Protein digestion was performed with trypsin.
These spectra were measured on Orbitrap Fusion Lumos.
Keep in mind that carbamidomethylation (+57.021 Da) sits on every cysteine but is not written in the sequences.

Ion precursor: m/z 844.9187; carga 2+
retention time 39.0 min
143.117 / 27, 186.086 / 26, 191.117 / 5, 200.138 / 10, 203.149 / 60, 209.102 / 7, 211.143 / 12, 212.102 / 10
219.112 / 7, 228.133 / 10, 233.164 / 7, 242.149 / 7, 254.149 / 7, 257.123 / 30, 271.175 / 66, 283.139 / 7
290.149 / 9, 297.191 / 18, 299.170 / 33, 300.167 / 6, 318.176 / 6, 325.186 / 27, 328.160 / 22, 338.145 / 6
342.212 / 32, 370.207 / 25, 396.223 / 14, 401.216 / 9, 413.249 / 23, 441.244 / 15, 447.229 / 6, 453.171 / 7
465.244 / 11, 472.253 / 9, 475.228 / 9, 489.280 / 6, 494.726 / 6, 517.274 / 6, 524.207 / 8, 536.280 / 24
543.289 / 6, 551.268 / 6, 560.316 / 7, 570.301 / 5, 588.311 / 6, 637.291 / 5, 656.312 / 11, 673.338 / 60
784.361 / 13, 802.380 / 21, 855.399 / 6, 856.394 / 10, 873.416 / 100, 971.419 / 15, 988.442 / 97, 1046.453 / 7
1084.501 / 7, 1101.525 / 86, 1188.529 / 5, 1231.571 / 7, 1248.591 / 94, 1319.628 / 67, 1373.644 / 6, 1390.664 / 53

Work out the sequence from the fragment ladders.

Precursor m/z = 844.9187, charge = 2+, neutral mass = 1687.823 Da.

y ions: C-terminus first, starting mass water plus a proton (19.018):
y(n) 203.149: +184.131 = a mass that would fit A + L/I
y(n) 318.176: +115.027 = D
y(n) 465.244: +147.068 = F
y(n) 536.280: +71.036 = A
y(n) 673.338: +137.058 = H
y(n) 802.380: +129.042 = E
y(n) 873.416: +71.036 = A
y(n) 988.442: +115.026 = D
y(n) 1101.525: +113.083 = L/I
y(n) 1248.591: +147.066 = F
y(n) 1319.628: +71.037 = A
y(n) 1390.664: +71.036 = A
Between the last y ion and the whole peptide (MH+): 298.17 = an unread stretch

b ions read from the N-terminal end; the starting point is a proton (1.007):
b(n) 186.086: +185.079 = a mass that would fit A + N, or G + Q
b(n) 299.170: +113.084 = L/I
b(n) 370.207: +71.037 = A
b(n) 441.244: +71.037 = A
b(n) 588.311: +147.067 = F

So far the sequence reads {185.079}LAAFLDAEHAFD{184.131}, with masses in place of the unread parts. Any L could be I.

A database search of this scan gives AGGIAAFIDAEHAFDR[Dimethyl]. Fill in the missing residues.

185.079 = AGG (calculated 185.080)
184.131 = R[Dimethyl] (calculated 184.132)
Whole peptide: calculated 1687.832 Da, measured 1687.823.

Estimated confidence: 90%
Marked peaks: 873.416 -> y7, 988.442 -> y8, 1248.591 -> y10, 1101.525 -> y9, 1319.628 -> y11, 271.175 -> a4, 673.338 -> y5, 203.149 -> y1, 1390.664 -> y12, 299.170 -> b4, 342.212 -> a5, 186.086 -> b3, 370.207 -> b5, 536.280 -> y4, 413.249 -> a6, 802.380 -> y6, 971.419 -> y8-NH3, 441.244 -> b6, 465.244 -> y3, 656.312 -> y5-NH3, 228.133 -> GGI internal, 856.394 -> y7-NH3, 290.149 -> AAF internal, 219.112 -> AF internal, 209.102 -> HA internal, 242.149 -> GIA internal, 1231.571 -> y10-NH3, 453.171 -> DAEH internal, 560.316 -> a7, 1084.501 -> y9-NH3, 855.399 -> y7-H2O, 318.176 -> y2, 338.145 -> AEH internal, 588.311 -> b7, 300.167 -> y2-H2O, 551.268 -> y9++, 494.726 -> y8++, 1373.644 -> y12-NH3, 447.229 -> y3-H2O, 570.301 -> b7-H2O, 191.117 -> AF-CO internal